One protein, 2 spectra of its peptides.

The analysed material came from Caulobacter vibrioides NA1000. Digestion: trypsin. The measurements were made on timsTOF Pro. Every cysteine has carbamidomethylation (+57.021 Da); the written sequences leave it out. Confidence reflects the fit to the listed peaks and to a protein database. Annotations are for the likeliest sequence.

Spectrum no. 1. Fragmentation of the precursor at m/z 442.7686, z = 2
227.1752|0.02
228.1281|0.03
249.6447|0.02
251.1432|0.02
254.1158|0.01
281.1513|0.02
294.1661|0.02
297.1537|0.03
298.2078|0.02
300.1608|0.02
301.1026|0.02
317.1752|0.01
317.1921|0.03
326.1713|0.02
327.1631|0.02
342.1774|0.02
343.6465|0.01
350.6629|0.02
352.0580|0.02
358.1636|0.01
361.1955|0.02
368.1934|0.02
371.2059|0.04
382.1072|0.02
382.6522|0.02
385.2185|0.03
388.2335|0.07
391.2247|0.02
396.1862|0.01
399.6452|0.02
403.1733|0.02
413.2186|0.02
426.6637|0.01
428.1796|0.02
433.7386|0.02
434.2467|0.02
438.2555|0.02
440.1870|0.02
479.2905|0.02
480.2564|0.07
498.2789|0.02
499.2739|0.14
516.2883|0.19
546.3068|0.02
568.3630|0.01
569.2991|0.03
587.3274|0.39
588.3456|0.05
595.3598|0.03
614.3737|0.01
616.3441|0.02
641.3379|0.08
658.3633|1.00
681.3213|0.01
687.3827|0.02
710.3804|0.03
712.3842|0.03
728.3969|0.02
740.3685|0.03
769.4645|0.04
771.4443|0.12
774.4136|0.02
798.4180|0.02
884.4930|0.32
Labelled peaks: y3 = 317.1921, y4 = 388.2335, y5 = 516.2883, y6 = 587.3274, y6²⁺ = 294.1661, y7 = 658.3633, y8 = 771.4443, b2 = 227.1752, b3 = 298.2078, y3-NH3 = 300.1608, y4-NH3 = 371.2059, y7-NH3 = 641.3379, b5-H2O = 479.2905, int AAQA = 342.1774
Assignment: LLAAQAAAR (firm)
Likely co-fragmented peptide: DRIPLDR, 2+, precursor 442.75. Ions: b3 = 385.2185, b5 = 595.3598, b6 = 710.3804, y6 = 769.4645

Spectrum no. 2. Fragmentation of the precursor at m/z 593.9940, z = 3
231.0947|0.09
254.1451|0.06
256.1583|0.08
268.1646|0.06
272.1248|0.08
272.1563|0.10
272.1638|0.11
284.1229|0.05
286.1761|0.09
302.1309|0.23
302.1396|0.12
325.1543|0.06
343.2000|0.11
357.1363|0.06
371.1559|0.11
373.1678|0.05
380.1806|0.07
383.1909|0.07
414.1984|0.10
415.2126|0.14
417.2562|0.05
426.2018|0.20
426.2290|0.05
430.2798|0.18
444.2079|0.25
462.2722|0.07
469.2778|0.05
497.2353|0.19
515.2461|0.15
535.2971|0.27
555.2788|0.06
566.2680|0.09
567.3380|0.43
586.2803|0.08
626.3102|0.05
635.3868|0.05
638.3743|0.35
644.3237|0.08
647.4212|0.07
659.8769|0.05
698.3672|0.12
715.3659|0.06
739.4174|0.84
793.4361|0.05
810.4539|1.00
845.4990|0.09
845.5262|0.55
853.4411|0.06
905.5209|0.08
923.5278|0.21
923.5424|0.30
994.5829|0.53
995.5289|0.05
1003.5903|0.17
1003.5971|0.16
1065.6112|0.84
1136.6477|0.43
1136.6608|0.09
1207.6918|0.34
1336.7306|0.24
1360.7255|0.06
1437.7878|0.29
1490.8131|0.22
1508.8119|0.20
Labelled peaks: y4 = 430.2798, y5 = 567.3380, y6 = 638.3743, y7 = 739.4174, y8 = 810.4539, y9 = 923.5424, y9²⁺ = 462.2722, y10 = 994.5829, y11 = 1065.6112, y12 = 1136.6477, y13 = 1207.6918, y14 = 1336.7306, y15 = 1437.7878, y16 = 1508.8119, b3 = 272.1638, b4 = 343.2000, b7 = 644.3237, b8 = 715.3659, y8-NH3 = 793.4361, y9-H2O = 905.5209, y14-H2O²⁺ = 659.8769, y16-H2O = 1490.8131, b3-H2O = 254.1451, b5-H2O = 426.2290, b6-H2O = 555.2788, b7-H2O = 626.3102, int LAT-H2O = 268.1646, int EAA = 272.1248, int LAT = 286.1761
Assignment: SALATEAAAALATAHALAR (firm)

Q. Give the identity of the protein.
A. Vitamin B12-dependent ribonucleotide reductase (CCNA_01966, A0A0H3C970).

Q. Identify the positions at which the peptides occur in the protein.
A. LLAAQAAAR (133-141), SALATEAAAALATAHALAR (379-397).

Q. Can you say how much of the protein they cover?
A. In residues: 28 of 907, or 3%.